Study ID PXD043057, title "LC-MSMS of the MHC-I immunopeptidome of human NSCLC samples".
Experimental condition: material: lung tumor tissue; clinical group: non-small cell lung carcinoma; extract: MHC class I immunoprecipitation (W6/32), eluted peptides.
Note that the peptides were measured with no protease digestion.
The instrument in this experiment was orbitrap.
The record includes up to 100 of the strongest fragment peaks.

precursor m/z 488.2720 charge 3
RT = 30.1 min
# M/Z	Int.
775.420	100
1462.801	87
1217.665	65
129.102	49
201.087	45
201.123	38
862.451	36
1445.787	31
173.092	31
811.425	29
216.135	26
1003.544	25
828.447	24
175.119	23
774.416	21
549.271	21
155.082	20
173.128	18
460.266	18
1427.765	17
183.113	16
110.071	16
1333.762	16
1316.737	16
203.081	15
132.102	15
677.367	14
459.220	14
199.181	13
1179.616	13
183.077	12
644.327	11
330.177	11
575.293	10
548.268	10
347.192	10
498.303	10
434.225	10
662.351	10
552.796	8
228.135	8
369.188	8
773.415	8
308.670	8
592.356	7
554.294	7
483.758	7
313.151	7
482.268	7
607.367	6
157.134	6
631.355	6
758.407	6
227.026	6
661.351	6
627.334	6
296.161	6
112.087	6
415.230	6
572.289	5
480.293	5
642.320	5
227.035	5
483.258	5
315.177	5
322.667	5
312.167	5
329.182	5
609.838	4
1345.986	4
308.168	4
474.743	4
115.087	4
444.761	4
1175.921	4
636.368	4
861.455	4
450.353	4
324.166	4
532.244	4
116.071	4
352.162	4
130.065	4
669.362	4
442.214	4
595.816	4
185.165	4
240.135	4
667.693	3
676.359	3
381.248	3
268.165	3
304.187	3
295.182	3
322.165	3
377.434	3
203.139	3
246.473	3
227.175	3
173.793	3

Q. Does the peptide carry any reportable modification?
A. Negative.

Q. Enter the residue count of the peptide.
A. A total of 11 residues.

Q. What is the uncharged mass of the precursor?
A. Subtract 1.00728 from the m/z and multiply the result by 3: 1461.794 Da.

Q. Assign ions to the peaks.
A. 175.119 = y1, 460.266 = y3, 575.293 = y4, 828.447 = y6, 483.258 = y7^2+, 1333.762 = y10, 498.303 = b4, 444.761 = b7^2+, 1003.544 = b8, 811.425 = y6-NH3, 474.743 = y7-NH3^2+, 552.796 = y8-NH3^2+, 1217.665 = y9-NH3, 1316.737 = y10-NH3, 480.293 = b4-H2O, 201.123 = a2, 482.268 = parent-H2O^3+, 1462.801 = parent, 369.188 = PRD internal, 110.071 = H immonium, 112.087 = R-NH3 immonium

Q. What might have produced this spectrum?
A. EVLRHPRDWVR (confidence 99%)

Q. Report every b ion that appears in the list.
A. b4, b7 and b8.